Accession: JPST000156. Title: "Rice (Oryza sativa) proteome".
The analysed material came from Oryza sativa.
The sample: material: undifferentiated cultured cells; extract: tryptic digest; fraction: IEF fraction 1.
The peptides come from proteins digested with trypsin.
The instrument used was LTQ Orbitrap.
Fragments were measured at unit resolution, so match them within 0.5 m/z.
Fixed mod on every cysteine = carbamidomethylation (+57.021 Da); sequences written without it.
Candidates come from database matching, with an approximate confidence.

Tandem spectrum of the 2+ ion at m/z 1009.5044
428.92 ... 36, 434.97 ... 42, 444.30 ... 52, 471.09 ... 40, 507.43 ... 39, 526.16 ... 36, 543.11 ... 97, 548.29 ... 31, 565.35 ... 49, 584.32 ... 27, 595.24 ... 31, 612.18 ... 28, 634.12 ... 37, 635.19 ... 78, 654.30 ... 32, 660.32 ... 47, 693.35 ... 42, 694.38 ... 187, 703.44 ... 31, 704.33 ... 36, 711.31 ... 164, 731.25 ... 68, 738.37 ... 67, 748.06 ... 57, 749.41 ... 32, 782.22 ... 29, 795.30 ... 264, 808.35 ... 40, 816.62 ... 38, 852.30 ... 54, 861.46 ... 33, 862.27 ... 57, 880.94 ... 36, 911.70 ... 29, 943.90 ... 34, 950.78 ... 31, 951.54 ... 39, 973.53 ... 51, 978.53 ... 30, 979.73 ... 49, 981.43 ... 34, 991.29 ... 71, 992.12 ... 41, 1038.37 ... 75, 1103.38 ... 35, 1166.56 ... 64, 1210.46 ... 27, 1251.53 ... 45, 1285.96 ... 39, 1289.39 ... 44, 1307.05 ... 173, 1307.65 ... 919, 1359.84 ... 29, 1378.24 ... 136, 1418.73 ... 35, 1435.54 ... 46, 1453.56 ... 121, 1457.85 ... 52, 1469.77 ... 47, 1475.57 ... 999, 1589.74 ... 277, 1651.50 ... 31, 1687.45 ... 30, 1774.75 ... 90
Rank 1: SLEVNPAPGDSVSSLSFSPK - 0.99
Modifications: none
Molecular formula: C88H140N22O32
Monoisotopic mass: 2017.0004 Da
Error: -3.0 ppm
Share of listed intensity explained: 71%
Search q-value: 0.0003
Neutral mass: 2016.994 Da
Residues the ladder does not order: S1-V4, G9-D10, S13-L15, S16-S18, P19-K20
Peak assignments: 428.92 is b4 | 526.16 is b5-NH3 | 543.11 is b5 | 548.29 is y5-NH3 | 565.35 is y5 | 612.18 is a6 | 654.30 is y13++ | 660.32 is y6-H2O | 693.35 is b7-H2O | 694.38 is b7-NH3 | 711.31 is b7 | 738.37 is y15++ | 795.30 is y16++ | 808.35 is b8 | 852.30 is y8 | 951.54 is y9 | 1038.37 is y10 | 1166.56 is b12 | 1210.46 is y12 | 1289.39 is y13-H2O | 1307.65 is y13 | 1378.24 is y14 | 1435.54 is b15-H2O | 1453.56 is b15 | 1475.57 is y15 | 1589.74 is y16 | 1774.75 is b18